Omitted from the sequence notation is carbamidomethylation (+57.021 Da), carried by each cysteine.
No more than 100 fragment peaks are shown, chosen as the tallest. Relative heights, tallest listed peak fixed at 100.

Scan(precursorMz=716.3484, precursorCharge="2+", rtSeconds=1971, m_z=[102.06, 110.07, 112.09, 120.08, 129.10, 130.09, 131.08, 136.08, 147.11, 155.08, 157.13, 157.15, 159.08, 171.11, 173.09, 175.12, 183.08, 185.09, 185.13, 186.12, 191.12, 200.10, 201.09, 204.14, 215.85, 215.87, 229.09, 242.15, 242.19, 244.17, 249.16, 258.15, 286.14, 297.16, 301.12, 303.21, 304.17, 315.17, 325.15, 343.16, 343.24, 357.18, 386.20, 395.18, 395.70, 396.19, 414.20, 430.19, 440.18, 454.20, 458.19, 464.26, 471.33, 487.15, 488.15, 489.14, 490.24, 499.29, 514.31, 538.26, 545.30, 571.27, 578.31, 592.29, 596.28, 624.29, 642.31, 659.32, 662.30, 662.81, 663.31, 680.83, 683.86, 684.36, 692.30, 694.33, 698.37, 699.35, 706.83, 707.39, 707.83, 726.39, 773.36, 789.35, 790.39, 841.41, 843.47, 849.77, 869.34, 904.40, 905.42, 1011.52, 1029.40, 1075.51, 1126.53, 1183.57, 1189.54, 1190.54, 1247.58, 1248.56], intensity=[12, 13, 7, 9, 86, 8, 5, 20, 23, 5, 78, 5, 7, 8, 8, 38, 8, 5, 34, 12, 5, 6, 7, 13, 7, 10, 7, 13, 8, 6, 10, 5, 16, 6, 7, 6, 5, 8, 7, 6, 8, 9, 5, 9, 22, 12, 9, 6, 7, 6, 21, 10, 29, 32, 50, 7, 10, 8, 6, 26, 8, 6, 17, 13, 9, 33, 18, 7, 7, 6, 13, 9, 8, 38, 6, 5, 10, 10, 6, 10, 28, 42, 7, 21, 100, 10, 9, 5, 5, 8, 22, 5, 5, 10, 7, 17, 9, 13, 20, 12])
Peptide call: AIGN(+0.98)GLDPDQM(+15.99)RK, 0.99
Modified residues: deamidation on N4 and oxidation on M11 | Molecular formula: C58H98N18O22S | Monoisotopic mass: 1430.6824 Da | Error: -0.1 ppm | Matched intensity: 53% | Cleavages seen: 9 of 12 | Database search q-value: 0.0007 | Protein: Uncharacterized protein (Esi_0000_0006, D8LAS7)
Peak annotations: y6 at 790.39, y1-H2O at 129.10, a2 at 157.13, y6-CH4SO at 726.39, prec-CH4SO(2+) at 684.36, b2 at 185.13, y11(2+) at 624.29, prec-NH3(2+) at 707.83, y9(2+) at 538.26, y1 at 147.11, y6(2+) at 395.70, y7 at 905.42, y11 at 1247.58, b7 at 642.31, y11-CH4SO at 1183.57, y4 at 578.31, internal IGN(+0.98) at 286.14, b3 at 242.15, y11-CH4SO(2+) at 592.29, y10 at 1190.54, b5-H2O at 396.19, y9 at 1075.51, y7-CH4SO at 841.41, b4 at 357.18, y12(2+) at 680.83, b5 at 414.20, y1-NH3 at 130.09, immonium R-NH3 at 112.09, y6-NH3 at 773.36, y4-CH4SO at 514.31, internal IGN(+0.98)G at 343.16, y9-CH4SO at 1011.52, a5 at 386.20

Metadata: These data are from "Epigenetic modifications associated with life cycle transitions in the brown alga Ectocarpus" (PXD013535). The biological source of the sample is Ectocarpus siliculosus. The sample: strain: Ec32; material: histones from isolated nuclei; extract: acid-extracted histones, SDS-PAGE gel band, protease digest. Peptides were generated by digestion with trypsin. Measured on Q Exactive HF-X (HCD).